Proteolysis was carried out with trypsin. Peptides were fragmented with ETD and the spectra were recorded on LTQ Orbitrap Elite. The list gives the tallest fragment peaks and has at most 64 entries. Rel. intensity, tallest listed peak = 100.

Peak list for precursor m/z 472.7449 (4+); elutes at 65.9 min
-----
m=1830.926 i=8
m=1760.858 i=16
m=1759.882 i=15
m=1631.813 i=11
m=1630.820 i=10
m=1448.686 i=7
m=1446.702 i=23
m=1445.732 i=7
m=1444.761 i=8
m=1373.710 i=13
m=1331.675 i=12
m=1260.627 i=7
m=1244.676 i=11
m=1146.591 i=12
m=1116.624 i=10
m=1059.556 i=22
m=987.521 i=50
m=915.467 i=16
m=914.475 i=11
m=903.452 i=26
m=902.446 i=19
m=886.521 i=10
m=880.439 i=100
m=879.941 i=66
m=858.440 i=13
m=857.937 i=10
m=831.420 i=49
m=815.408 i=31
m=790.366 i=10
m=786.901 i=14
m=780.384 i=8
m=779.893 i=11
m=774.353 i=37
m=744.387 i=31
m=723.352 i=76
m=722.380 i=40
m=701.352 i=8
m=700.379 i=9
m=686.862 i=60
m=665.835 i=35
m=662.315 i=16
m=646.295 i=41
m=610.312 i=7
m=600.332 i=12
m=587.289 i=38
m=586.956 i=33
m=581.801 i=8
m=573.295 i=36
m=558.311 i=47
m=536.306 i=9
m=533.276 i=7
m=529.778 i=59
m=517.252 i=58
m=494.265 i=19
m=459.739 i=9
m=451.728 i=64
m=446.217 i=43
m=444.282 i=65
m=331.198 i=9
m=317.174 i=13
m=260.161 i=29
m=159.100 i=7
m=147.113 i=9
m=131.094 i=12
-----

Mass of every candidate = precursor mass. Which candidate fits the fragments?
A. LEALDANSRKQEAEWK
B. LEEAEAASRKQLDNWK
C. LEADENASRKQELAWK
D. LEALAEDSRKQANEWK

Candidate A: LEALDANSRKQEAEWK. Number of matched c and z ions: 26 for A, 8 for B, 11 for C and 13 for D.

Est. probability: 99%
Labelled peaks:
c15++ isotope 880.439
z12++ 723.352
c15++ 879.941
c4 444.282
z7++ 451.728
c12++ 686.862
z8++ 529.778
z4 517.252
c9 987.521
c8 831.420
c10++ 558.311
z3 446.217
z5 646.295
c13++ 722.380
z6 774.353
z9++ 573.295
z11++ 665.835
z14++ 815.408
c7 744.387
c2 260.161
z7+H 903.452
z12+H 1446.702
z8+H 1059.556
z7 902.446
c9++ 494.265
y5 662.315
c14++ 786.901
z2 317.174
z1 131.094
z9+H 1146.591
z11+H 1331.675
z13++ 779.893
z14+H isotope 1631.813
z14+H 1630.820
c3 331.198
y1 147.113
z10+H 1260.627